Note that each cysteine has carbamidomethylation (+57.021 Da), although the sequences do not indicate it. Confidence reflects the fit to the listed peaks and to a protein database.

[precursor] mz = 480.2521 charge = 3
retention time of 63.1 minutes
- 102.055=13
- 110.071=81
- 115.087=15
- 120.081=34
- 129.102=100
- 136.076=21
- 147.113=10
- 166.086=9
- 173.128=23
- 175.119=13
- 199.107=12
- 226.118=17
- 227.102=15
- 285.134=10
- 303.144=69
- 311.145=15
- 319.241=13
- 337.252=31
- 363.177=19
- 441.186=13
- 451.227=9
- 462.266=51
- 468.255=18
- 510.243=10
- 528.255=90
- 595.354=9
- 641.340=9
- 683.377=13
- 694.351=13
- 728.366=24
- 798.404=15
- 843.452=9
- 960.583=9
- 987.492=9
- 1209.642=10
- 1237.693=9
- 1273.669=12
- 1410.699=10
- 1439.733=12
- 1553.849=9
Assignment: KKNNPESLPQHF
How sure: 99%
Elemental formula: C64H99N19O19
Monoisotopic mass: 1437.7365 Da
Precursor error: -1.4 ppm
Share of listed intensity explained: 64%
Backbone bonds with an ion: 6 of 11
Taxon: Mus musculus
Neutral mass: 1437.734 Da
Fragment assignments: 102.06 (imm E), 110.07 (imm H), 120.08 (imm F), 129.10 (b2^2), 166.09 (y1), 199.11 (PE-CO internal), 226.12 (PQ internal), 227.10 (PE internal), 285.13 (y2-H2O), 303.14 (y2), 363.18 (PQH internal), 468.26 (b4-NH3), 510.24 (y4-H2O), 528.26 (y4), 641.34 (y5), 694.35 (b6-NH3), 728.37 (y6), 798.40 (b7), 1273.67 (b11)

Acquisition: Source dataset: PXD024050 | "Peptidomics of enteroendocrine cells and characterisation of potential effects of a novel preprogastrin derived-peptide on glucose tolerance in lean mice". Sample organism: Mus musculus. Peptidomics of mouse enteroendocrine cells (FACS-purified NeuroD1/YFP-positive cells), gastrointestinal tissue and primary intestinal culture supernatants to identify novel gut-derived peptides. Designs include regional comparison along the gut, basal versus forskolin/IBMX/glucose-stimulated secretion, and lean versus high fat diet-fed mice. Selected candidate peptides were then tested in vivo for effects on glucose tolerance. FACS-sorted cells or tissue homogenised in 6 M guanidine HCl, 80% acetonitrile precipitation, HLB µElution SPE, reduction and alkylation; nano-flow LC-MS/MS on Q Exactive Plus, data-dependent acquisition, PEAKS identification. Digestion: none; peptides measured without protease treatment.